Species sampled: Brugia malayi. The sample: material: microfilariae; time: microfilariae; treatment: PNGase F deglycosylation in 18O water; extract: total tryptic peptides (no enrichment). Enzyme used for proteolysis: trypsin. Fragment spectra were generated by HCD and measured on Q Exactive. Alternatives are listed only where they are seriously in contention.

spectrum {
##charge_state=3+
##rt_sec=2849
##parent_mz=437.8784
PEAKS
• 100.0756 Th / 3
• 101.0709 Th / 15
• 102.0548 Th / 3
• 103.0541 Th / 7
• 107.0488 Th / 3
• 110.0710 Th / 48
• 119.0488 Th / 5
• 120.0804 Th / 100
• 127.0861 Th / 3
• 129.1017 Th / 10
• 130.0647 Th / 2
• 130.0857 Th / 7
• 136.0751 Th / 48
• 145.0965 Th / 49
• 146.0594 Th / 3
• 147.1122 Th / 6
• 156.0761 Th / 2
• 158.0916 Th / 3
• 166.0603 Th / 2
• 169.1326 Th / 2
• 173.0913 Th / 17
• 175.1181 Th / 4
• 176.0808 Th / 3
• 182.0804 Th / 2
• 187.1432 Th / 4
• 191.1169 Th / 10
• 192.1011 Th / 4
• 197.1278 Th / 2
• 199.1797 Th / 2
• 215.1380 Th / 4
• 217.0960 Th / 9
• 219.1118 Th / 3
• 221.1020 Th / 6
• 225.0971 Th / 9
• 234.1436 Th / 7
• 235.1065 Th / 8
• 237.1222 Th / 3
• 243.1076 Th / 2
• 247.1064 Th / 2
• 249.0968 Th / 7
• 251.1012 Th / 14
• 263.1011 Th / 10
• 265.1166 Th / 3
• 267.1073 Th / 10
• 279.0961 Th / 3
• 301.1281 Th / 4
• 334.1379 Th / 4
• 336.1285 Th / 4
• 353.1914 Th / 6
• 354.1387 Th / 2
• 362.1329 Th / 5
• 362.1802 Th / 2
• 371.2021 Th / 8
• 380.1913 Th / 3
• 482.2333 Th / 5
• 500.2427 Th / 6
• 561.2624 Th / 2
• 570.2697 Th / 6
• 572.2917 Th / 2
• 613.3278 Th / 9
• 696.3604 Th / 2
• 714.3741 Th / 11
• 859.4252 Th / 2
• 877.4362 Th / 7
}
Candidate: TAFDYTLEHSK (confidence 99%)
Modifications: none
Chemical formula: C59H86N14O20
Intensity explained: 84%
Bond coverage: 8 of 10
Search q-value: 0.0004
Precursor neutral mass: 1310.613 Da
Order not shown by the fragments: T1-A2, F3-D4
Fragment annotation: 102.0548: imm. E, 110.0710: imm. H, 120.0804: imm. F, 129.1017: y1-H2O, 130.0857: y1-NH3, 136.0751: imm. Y, 145.0965: a2, 147.1122: y1, 173.0913: b2, 187.1432: internal TL-CO, 191.1169: internal AF-CO, 197.1278: internal TL-H2O, 215.1380: internal TL, 219.1118: internal AF, 225.0971: internal HS, 234.1436: y2, 235.1065: internal FD-CO, 237.1222: internal YT-CO, 247.1064: internal YT-H2O, 249.0968: internal EH-H2O, 251.1012: internal DY-CO, 263.1011: internal FD, 265.1166: internal YT, 267.1073: internal EH, 279.0961: internal DY, 334.1379: internal AFD, 336.1285: internal EHS-H2O, 353.1914: y3-H2O, 354.1387: internal EHS, 362.1802: internal LEH-H2O, 371.2021: y3, 380.1913: internal LEH, 482.2333: y4-H2O, 500.2427: y4, 561.2624: y9-H2O++, 570.2697: y9++, 613.3278: y5, 696.3604: y6-H2O, 714.3741: y6, 859.4252: y7-H2O, 877.4362: y7